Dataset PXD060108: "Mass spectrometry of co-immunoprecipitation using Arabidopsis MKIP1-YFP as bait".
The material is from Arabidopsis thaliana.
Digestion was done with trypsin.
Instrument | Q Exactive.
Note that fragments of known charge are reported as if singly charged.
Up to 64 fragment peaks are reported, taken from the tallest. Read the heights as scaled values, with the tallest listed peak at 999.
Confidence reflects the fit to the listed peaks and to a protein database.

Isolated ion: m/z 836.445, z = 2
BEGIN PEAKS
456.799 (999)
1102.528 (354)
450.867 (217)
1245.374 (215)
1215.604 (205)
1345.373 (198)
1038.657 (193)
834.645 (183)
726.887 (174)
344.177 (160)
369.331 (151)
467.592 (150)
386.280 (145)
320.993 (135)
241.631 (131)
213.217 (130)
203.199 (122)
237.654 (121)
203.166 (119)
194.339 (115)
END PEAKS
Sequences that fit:
  LETILDQDIEDVLR (prob. 60%)
Observed mass: 1670.875 Da
Interpreted peaks:
344.177	b3
1102.528	y9
1215.604	y10